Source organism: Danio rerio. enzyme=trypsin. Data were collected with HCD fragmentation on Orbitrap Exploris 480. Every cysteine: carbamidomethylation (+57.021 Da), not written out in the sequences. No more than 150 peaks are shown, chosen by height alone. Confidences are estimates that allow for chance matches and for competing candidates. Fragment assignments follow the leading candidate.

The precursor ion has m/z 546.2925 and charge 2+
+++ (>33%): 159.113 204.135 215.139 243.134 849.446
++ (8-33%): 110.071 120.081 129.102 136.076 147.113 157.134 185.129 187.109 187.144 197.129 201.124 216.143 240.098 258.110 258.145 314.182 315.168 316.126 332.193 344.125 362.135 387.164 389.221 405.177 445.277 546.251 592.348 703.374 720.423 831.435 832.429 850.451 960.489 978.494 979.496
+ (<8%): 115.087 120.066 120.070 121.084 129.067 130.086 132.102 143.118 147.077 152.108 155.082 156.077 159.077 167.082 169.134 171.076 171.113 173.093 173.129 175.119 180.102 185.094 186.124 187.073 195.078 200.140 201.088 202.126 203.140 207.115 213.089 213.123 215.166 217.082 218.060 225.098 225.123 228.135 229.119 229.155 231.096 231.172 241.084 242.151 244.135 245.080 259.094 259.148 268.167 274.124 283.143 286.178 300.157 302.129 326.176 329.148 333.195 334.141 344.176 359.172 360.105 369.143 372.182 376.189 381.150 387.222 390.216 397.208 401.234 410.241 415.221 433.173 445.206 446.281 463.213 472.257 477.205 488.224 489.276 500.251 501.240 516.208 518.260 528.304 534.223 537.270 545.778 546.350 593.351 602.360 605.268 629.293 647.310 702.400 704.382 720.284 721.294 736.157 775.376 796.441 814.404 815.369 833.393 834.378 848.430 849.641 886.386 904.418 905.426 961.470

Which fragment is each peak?
120.081 -> imm. F, 121.084 -> imm. F+i, 129.102 -> y1-H2O, 130.086 -> y1-NH3, 147.113 -> y1, 186.124 -> y2-H2O, 187.109 -> y2-NH3, 204.135 -> y2, 215.139 -> a2, 216.143 -> a2+i, 225.123 -> b2-H2O, 231.096 -> int. EE-CO, 240.098 -> int. EQ-H2O, 241.084 -> int. EE-H2O, 242.151 -> int. LQ, 243.134 -> b2, 244.135 -> b2+i, 258.110 -> int. EQ, 259.094 -> int. EE, 314.182 -> y3-H2O, 315.168 -> y3-NH3, 332.193 -> y3, 333.195 -> y3+i, 344.176 -> a3, 372.182 -> b3, 387.164 -> int. EQF-H2O, 389.221 -> int. QFL, 405.177 -> int. EQF, 445.277 -> y4, 446.281 -> y4+i, 518.260 -> int. EQFL, 534.223 -> int. EEQF, 592.348 -> y5, 593.351 -> y5+i, 629.293 -> b5-H2O, 647.310 -> b5, 703.374 -> y6-NH3, 704.382 -> y6-NH3+i, 831.435 -> y7-H2O, 849.446 -> y7, 850.451 -> y7+i, 960.489 -> y8-H2O, 961.470 -> y8-NH3, 978.494 -> y8, 979.496 -> y8+i

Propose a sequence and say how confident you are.
LEEQFLQGK
Estimated probability: 99%
Other contenders: -

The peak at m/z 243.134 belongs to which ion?
The ion at m/z 243.134 is b2, corresponding to the first 2 residues (LE), charge 1+.